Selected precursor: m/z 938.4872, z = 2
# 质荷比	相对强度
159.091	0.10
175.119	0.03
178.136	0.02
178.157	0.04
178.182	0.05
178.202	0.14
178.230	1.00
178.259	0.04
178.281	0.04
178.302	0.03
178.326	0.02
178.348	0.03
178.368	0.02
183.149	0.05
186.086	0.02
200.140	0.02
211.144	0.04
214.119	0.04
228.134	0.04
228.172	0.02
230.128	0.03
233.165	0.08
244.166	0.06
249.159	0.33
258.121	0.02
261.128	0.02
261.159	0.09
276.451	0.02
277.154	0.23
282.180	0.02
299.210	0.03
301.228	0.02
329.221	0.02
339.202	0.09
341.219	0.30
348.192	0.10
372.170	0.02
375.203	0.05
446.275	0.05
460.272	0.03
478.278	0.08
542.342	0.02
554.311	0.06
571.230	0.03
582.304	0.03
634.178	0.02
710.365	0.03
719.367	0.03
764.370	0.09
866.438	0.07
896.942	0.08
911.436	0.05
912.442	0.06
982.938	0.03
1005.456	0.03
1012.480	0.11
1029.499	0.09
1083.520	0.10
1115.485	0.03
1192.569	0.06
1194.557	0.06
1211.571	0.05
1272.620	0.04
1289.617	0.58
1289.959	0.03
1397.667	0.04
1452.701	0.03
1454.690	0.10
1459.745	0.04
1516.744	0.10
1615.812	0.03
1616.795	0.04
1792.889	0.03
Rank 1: IFVGGLPYYFTESQVR - near certain
Elemental formula: C90H130N20O24
Calculated monoisotopic mass: 1874.9567 Da
Bonds covered: 8 of 15
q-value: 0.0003
Assignments: 175.12 [y1], 214.12 [int. VGG], 228.13 [int. GGL], 233.17 [a2], 261.16 [b2], 719.37 [y6], 866.44 [y7], 1012.48 [y8-NH3], 1029.50 [y8], 1192.57 [y9], 1289.62 [y10], 1516.74 [y13], 1615.81 [y14]

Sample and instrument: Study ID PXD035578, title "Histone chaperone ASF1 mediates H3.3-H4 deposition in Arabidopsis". The sample material stems from Arabidopsis thaliana. Sample details: strain: Col-0; method: IP-MS, 140 min gradient, Orbitrap. Digestion of the proteins employed trypsin. Note that fragmentation was by HCD.